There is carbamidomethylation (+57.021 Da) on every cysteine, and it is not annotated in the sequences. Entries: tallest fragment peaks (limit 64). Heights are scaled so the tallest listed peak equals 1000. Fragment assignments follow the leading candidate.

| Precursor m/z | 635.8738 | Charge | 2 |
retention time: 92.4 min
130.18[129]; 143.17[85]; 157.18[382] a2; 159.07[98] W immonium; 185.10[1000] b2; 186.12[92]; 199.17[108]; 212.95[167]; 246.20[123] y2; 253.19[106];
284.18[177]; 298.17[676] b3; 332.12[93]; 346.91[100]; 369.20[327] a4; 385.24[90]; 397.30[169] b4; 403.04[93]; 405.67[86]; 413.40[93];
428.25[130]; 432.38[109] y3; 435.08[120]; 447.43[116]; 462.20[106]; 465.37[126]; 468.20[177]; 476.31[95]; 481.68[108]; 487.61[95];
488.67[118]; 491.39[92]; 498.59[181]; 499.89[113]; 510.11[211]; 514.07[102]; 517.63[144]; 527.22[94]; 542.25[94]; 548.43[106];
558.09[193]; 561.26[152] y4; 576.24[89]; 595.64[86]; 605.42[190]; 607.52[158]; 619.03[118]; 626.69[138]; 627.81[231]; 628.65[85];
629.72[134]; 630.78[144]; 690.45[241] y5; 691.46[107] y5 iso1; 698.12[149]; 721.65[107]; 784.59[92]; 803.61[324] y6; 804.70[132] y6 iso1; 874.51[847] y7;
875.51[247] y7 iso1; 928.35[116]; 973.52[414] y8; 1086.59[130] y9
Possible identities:
1) ALLVALEEWVK - 0.99
Calculated mass: 1269.7333 Da | Precursor mass error: -0.2 ppm | Intensity explained: 49% | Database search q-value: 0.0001

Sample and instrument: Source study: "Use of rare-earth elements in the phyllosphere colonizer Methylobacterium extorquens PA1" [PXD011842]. Organism: Methylorubrum extorquens PA1. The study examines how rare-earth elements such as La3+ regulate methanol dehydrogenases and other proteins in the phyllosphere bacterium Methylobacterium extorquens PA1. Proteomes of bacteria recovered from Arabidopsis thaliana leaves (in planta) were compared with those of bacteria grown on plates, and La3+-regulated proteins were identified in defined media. Experimental condition: strain: PA1; material: bacterial cells; setting: in planta (Arabidopsis thaliana phyllosphere). The protease here was trypsin. Fragmentation: HCD; instrument: Orbitrap Fusion. Fragments were measured at unit resolution, so match them within 0.5 m/z.